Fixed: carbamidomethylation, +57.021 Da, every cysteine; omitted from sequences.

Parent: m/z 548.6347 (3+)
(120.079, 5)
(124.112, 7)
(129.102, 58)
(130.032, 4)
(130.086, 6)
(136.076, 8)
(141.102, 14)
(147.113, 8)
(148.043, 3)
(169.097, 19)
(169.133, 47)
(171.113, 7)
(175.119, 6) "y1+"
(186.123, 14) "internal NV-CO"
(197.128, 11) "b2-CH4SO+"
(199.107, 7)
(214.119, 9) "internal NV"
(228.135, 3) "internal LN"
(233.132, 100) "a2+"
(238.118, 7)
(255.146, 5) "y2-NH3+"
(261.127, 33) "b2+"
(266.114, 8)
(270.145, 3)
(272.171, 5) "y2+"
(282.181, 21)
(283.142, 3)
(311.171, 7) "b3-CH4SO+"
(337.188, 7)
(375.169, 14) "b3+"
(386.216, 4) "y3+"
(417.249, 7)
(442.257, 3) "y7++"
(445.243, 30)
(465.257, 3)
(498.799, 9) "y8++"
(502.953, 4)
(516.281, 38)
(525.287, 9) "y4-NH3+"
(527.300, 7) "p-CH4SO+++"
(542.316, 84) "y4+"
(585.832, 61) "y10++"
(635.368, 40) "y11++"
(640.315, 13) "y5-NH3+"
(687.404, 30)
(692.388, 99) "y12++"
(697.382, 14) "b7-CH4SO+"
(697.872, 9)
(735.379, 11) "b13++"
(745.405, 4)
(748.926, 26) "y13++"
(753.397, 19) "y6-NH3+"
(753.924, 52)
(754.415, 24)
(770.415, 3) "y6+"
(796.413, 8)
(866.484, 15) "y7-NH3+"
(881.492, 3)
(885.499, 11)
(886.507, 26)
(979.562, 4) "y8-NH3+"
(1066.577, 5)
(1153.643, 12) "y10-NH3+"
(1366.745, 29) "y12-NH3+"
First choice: M[+15.9949]LNVSSLIIDRNPR
Match confidence: 0.99
Formula: C69H122N22O22S; Calculated monoisotopic mass: 1642.8825 Da; Share of listed intensity explained: 57%; Bond coverage: 11 of 13; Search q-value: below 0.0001; Organism: Sordaria macrospora; Observed mass: 1642.882 Da

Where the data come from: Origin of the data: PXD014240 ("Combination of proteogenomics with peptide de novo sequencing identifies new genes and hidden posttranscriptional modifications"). This one is from Sordaria macrospora. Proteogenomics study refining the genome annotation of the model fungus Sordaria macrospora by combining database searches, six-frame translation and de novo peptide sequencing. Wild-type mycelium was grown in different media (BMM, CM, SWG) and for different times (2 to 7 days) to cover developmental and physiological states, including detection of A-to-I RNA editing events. Proteins were cut into peptides with trypsin.